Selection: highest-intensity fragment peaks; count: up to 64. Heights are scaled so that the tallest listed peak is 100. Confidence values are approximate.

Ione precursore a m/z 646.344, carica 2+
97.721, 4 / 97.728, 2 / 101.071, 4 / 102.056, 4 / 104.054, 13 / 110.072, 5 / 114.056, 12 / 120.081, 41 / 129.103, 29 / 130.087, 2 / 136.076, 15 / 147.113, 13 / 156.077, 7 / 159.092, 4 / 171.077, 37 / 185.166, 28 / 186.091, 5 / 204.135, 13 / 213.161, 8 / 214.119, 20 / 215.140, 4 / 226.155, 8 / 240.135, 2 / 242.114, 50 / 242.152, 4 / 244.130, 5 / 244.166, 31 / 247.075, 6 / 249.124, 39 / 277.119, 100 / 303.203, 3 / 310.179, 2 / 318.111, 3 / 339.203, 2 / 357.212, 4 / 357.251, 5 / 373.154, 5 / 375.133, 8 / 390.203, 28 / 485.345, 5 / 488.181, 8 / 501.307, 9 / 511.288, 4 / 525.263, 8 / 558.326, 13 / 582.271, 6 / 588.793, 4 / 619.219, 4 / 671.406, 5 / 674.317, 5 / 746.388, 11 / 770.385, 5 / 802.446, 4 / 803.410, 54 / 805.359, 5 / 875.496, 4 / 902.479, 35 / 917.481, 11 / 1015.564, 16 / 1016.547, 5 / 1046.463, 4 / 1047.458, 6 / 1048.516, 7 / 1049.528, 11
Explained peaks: {"y1": 147.11, "y2": 204.14, "y3": 303.20, "y5": 501.31, "y6": 558.33, "y8": 746.39, "y9": 803.41, "y10": 902.48, "y11": 1015.56, "b2": 277.12, "b3": 390.20, "y1-H2O": 129.10, "y1-NH3": 130.09, "a2": 249.12, "int IV-CO": 185.17, "int IV": 213.16, "int VGG": 214.12, "immonium E": 102.06, "immonium M": 104.05, "immonium F": 120.08}
Top candidate: FEIVGGMGPTVGK, high
Bond coverage: 9 of 12
From protein: Alanine--glyoxylate aminotransferase (NEMVEDRAFT_v1g112567, A7SBV0)
Location: 345-357
Protein's organism: Nematostella vectensis
Measured neutral mass: 1290.673 Da

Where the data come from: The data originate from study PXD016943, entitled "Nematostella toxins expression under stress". Sample organism: Nematostella vectensis. The sample: material: whole polyps (3 females pooled); strain: North Carolina population; treatment: control (20 °C, normal conditions). Digestion was done with trypsin. Instrument and fragmentation method: Q Exactive, HCD.